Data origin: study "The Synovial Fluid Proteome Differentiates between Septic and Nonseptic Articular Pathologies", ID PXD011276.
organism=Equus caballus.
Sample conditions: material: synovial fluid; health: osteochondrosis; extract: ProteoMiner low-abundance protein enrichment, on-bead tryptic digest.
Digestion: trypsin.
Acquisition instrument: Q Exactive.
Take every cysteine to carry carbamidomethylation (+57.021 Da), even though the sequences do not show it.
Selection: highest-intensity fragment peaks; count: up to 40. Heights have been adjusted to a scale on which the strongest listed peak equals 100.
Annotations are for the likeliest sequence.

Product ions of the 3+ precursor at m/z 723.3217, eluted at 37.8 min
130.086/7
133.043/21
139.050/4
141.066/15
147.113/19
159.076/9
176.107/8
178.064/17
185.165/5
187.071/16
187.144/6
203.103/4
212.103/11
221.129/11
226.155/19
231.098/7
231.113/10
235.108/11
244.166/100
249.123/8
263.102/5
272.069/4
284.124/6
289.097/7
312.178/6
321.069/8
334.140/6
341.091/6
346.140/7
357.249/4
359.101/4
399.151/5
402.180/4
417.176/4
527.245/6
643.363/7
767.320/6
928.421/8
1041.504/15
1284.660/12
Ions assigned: 147.113 y1 +K | 244.166 y2 +P | 357.249 y3 +I | 1284.660 y12 | 187.071 b2 +AD | 334.140 b3 +F | 130.086 y1-NH3 | 226.155 y2-H2O | 417.176 b4-H2O | 159.076 a2 | 203.103 TE-CO internal | 221.129 FT-CO internal | 231.098 TE internal | 231.113 FT-H2O internal | 235.108 DF-CO internal | 249.123 FT internal | 263.102 DF internal | 284.124 PAD internal | 289.097 AGC internal | 321.069 CC internal | 399.151 PADD internal | 402.180 AGCL internal | 527.245 PADDK internal | 133.043 Imm-C(cam)
Interpretation: ADFTECCPADDKAGCLIPK
Certainty: 90%
Mods: only the fixed ones
Calculated monoisotopic mass: 2166.9384 Da
Precursor mass error: +2.2 ppm
Backbone bonds with an ion: 6 of 18
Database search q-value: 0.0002
From protein: Albumin (ALB, A0A3Q2I2E9)
Taxon: Equus caballus